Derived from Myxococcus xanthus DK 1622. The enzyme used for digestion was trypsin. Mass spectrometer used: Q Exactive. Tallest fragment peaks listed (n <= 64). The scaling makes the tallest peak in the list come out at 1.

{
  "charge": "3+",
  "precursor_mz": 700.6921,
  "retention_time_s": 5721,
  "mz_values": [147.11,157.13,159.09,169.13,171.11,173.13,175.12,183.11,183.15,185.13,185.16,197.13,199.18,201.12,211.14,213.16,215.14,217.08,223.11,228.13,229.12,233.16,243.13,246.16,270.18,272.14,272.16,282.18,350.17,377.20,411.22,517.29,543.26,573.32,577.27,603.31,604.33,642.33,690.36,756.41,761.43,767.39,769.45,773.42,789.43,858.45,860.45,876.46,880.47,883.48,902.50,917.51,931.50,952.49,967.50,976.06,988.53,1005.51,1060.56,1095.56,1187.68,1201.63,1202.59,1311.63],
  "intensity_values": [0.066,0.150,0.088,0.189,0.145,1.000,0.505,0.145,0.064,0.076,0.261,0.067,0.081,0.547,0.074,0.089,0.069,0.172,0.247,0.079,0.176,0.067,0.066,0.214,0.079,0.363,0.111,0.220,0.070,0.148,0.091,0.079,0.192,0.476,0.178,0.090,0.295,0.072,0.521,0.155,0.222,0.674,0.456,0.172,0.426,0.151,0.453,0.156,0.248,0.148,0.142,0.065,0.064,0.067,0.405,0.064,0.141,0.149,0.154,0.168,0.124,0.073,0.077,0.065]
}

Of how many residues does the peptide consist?
Residue count: 18.

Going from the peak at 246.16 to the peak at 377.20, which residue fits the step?
The difference is 131.04, which corresponds to methionine (M), residue mass 131.04.

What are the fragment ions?
175.12 [y1 +R], 246.16 [y2 +A], 377.20 [y3 +M], 604.33 [y5 +NL], 767.39 [y6 +Y], 880.47 [y7 +L], 967.50 [y8 +S], 1095.56 [y9 +Q], 1311.63 [y11 +SE], 272.14 [b2 +RN(+0.98)], 577.27 [b5 +FTG], 690.36 [b6 +L], 789.43 [b7 +V], 876.46 [b8 +S], 1005.51 [b9 +E], 858.45 [b8-H2O], 1202.59 [b11-H2O], 761.43 [a7], 270.18 [internal GLV], 272.16 [internal TGL]

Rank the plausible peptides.
RN(+0.98)FTGLVSEQSLYNLMAR [98%]

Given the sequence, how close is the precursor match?
Calculated m/z 700.6896 implies an error of +3.6 ppm.

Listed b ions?
b2, b5, b6, b7, b8 and b9.

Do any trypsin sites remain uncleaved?
1: after R1.

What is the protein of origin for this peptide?
Oxidoreductase aldo/keto reductase family (MXAN_0678, Q1DEH7), residues 173 to 190.